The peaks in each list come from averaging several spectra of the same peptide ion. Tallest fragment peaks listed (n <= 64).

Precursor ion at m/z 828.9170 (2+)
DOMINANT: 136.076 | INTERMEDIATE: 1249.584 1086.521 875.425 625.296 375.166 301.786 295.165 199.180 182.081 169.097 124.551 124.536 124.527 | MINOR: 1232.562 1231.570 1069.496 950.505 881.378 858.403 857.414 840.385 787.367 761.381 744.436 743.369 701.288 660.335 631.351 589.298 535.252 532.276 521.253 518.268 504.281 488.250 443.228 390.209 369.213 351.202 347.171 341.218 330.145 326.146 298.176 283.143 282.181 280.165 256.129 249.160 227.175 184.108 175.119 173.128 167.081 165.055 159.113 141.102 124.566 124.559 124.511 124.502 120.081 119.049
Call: APSLYQTNPNYILY - 0.99
Mods: none
Molecular formula: C78H113N17O23
Calculated mass: 1655.8195 Da
Bond coverage: 11 of 13
Taxon: Escherichia coli
Labelled peaks: 182.081 is y1; 295.165 is y2; 169.097 is b2; 256.129 is b3; 369.213 is b4; 532.276 is b5; 660.335 is b6; 761.381 is b7; 875.425 is b8; 1086.521 is b10; 1249.584 is b11; 351.202 is b4-H2O; 743.369 is b7-H2O; 857.414 is b8-H2O; 858.403 is b8-NH3; 1069.496 is b10-NH3; 1231.570 is b11-H2O; 1232.562 is b11-NH3; 141.102 is a2; 341.218 is a4; 504.281 is a5; 199.180 is int IL-CO; 227.175 is int IL; 280.165 is int PSL-H2O; 298.176 is int PSL; 326.146 is int NPN; 375.166 is int PNY; 488.250 is int PNYI; 589.298 is int PSLYQ; 136.076 is imm Y

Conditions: Sample species: Escherichia coli. Fragmentation method: HCD.